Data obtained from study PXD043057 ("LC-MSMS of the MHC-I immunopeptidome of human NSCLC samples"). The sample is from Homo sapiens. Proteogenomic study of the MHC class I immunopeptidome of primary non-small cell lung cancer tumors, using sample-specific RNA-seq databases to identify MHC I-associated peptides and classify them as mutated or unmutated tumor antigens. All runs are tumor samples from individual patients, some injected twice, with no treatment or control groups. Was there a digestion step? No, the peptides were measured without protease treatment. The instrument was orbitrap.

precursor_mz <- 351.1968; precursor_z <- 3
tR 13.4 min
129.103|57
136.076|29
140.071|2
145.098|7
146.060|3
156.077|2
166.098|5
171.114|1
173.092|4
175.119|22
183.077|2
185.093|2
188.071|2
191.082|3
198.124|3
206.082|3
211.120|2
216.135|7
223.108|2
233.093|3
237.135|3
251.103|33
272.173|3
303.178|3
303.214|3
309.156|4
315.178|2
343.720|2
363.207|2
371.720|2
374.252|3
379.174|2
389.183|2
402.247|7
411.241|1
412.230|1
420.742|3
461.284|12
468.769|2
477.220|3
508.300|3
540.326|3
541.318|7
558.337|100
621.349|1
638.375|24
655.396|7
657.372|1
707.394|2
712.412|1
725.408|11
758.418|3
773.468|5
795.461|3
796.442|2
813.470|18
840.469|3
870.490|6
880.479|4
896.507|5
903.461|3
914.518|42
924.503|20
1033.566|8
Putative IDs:
1. HTASPRVQR - 0.99
Chemical formula: C43H74N18O13 | Calculated monoisotopic mass: 1050.5683 Da | Mass error: +0.3 ppm | Bonds covered: 7 of 8 | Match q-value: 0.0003 | Protein: E3 ubiquitin-protein ligase MYCBP2 (MYCBP2, O75592) | Location: 4048-4056 | Taxon: Homo sapiens | Precursor neutral mass: 1050.569 Da
Annotation: 914.518 -> y8 | 638.375 -> y5-NH3 | 175.119 -> y1 | 813.470 -> y7 | 725.408 -> y6-NH3 | 655.396 -> y5 | 402.247 -> y3 | 145.098 -> internal TA-CO | 541.318 -> y4-NH3 | 896.507 -> y8-H2O | 173.092 -> internal TA | 795.461 -> y7-H2O | 303.178 -> y2 | 371.720 -> y6^2 | 185.093 -> internal SP | 363.207 -> y6-NH3^2 | 211.120 -> a2 | 379.174 -> b4-H2O | 796.442 -> y7-NH3 | 412.230 -> internal ASPR
Further peaks fit a co-eluting peptide: DYSKPSAKR (3+, m/z 351.19): 303.214 -> y2 | 374.252 -> y3 | 461.284 -> y4 | 558.337 -> y5 | 773.468 -> y7